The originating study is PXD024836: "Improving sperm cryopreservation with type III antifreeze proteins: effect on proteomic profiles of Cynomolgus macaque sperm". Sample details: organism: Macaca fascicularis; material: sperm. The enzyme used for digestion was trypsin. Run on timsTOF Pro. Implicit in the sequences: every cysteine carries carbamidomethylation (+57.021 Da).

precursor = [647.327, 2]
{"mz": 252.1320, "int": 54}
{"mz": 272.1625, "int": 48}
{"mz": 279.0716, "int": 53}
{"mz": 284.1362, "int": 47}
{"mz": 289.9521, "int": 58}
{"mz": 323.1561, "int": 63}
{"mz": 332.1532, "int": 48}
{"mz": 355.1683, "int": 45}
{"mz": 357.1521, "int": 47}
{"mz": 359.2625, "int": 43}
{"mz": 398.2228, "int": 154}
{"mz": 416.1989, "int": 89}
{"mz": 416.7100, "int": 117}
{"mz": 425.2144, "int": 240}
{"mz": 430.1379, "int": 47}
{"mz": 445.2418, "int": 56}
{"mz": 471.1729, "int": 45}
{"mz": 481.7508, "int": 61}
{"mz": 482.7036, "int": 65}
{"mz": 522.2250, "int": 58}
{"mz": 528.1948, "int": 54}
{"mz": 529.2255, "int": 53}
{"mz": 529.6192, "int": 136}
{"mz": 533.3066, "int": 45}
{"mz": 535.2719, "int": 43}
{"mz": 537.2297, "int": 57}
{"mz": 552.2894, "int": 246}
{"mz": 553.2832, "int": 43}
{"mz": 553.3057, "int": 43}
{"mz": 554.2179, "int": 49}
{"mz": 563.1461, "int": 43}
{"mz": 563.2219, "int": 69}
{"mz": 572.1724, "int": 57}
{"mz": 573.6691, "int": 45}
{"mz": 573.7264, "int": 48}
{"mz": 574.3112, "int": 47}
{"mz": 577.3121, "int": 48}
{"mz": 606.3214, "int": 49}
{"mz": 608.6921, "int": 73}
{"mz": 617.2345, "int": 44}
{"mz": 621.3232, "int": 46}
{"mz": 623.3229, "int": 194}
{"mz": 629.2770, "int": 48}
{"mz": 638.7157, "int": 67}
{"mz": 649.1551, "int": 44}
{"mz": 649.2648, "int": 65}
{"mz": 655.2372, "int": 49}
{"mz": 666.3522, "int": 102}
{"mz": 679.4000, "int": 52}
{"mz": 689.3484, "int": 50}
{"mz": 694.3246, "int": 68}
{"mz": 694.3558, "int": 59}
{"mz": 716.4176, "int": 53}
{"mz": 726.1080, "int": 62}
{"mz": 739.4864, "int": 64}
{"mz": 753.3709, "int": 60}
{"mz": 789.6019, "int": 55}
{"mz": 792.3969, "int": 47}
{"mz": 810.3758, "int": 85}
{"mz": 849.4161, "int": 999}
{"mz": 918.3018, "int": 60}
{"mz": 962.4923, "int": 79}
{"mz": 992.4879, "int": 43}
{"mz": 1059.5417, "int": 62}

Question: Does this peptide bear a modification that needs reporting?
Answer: No, there is none to report.

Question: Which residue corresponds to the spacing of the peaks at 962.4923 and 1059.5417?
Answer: The gap amounts to 97.0494; the matching residue is proline (P) at residue mass 97.0528.

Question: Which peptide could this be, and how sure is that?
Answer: YAPLPEAPWIH (confidence 0.99)

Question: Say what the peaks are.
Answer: 332.1532 b3; 416.1989 y7-H2O 2+; 425.2144 y7 2+; 445.2418 b4; 481.7508 y8 2+; 552.2894 y4; 623.3229 y5; 849.4161 y7; 962.4923 y8; 1059.5417 y9

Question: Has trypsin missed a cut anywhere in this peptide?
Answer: Missed sites: 0.